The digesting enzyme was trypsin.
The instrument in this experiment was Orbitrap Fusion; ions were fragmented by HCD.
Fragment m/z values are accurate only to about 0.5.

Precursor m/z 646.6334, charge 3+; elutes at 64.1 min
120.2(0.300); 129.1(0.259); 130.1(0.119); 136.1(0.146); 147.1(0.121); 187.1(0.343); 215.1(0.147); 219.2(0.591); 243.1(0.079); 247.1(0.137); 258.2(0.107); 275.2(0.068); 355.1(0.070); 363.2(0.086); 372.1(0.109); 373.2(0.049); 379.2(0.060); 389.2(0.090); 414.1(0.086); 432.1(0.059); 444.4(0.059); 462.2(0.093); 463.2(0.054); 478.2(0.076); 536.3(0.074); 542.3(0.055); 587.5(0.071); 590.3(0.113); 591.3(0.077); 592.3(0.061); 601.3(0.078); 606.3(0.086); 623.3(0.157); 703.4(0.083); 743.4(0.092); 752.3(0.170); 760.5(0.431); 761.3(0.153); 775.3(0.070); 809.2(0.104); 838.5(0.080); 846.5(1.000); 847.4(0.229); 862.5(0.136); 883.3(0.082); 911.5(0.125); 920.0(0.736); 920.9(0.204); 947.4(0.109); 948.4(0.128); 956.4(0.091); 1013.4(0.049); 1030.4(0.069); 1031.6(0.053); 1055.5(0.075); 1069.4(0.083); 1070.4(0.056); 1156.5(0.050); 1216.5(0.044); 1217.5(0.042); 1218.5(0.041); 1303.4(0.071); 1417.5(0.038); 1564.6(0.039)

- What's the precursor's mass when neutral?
  It comes to 1936.878 Da, via (m/z − 1.00728) × 3.

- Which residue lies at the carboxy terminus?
  Residue: lysine (K).

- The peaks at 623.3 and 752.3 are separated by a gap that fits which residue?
  Between the peaks lies a gap of 129.0, matching glutamate (E), for which the residue mass is 129.0.

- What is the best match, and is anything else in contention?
  - VFGDERGFFMESFNQK (firm, 99%)

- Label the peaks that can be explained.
  120.2 -> imm F | 129.1 -> y1-H2O | 147.1 -> y1 | 219.2 -> a2 | 247.1 -> b2 | 258.2 -> y2-NH3 | 275.2 -> y2 | 372.1 -> y3-NH3 | 389.2 -> y3 | 536.3 -> y4 | 606.3 -> y5-NH3 | 623.3 -> y5 | 743.4 -> b7-H2O | 752.3 -> y6 | 760.5 -> y12²⁺ | 775.3 -> b13²⁺ | 846.5 -> y14²⁺ | 883.3 -> y7 | 920.0 -> y15²⁺ | 1013.4 -> y8-NH3 | 1030.4 -> y8 | 1031.6 -> y8 iso1 | 1055.5 -> b9 | 1216.5 -> y10-H2O

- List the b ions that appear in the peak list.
  b2, b9 and b13.

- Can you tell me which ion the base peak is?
  The peak at m/z 846.5 belongs to y14²⁺, i.e. the last 14 residues (GDERGFFMESFNQK), charge 2+.

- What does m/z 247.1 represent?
  At m/z 247.1: b2, corresponding to the first 2 residues (VF), charge 1+.